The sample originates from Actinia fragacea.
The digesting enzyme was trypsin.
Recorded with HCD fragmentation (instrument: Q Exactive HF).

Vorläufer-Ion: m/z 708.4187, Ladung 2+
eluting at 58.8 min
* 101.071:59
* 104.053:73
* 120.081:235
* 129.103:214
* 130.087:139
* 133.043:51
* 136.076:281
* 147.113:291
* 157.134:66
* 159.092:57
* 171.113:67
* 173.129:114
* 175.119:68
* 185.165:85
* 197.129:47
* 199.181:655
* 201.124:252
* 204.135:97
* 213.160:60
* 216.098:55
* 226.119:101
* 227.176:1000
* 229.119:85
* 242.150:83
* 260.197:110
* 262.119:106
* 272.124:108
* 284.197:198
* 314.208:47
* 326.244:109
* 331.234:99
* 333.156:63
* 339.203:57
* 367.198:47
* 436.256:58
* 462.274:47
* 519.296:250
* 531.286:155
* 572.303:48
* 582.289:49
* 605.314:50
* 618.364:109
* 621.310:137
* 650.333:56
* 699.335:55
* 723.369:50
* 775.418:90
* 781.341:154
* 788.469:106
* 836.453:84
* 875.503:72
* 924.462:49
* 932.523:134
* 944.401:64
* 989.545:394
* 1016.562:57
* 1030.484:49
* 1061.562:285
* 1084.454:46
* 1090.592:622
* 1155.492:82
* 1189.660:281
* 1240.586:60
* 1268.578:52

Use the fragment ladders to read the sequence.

Precursor: m/z 708.4187; charge: 2+; neutral mass: 1414.823 Da.

The y-ion series, read from the C-terminus, with a start of 19.018 (water plus a proton):
y1 147.113: +128.095 = K
y2 260.197: +113.084 = L/I
y3 331.234: +71.037 = A
y4 462.274: +131.040 = M
y5 519.296: +57.022 = G
y6 618.364: +99.068 = V
y8 788.469: +170.105 = a gap that fits A + V, or G + L/I (order open)
y9 875.503: +87.034 = S
y10 932.523: +57.020 = G
y11 989.545: +57.022 = G
y12 1090.592: +101.047 = T
y13 1189.660: +99.068 = V
The whole peptide (MH+) lies 226.17 above the last y ion, matching possibly L/I + L/I

We read the b series from the N-terminus, starting from a proton (1.007):
b2 227.176: +226.169 = possibly L/I + L/I
b3 326.244: +99.068 = V

Result: [gap 226.169]VTGGS[gap 170.105]VGMALK, incomplete where a mass is shown. L is written for L/I.

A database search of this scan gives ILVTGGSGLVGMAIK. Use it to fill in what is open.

IL weighs 226.168, for the gap of 226.169.
GL weighs 170.106, for the gap of 170.105.
The peptide's calculated mass is 1414.822 Da.

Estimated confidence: 99%
Marked peaks: imm(M) (104.053) | y1-H2O (129.103) | y1-NH3 (130.087) | y1 (147.113) | int GL (171.113) | int VT-CO (173.129) | int LV-CO (185.165) | a2 (199.181) | int VT (201.124) | int LV (213.160) | int TGG (216.098) | b2 (227.176) | y2 (260.197) | y3-NH3 (314.208) | b3 (326.244) | y3 (331.234) | y4 (462.274) | y5 (519.296) | y6 (618.364) | y8 (788.469) | y9 (875.503) | y10 (932.523) | y11 (989.545) | y12 (1090.592) | y13 (1189.660)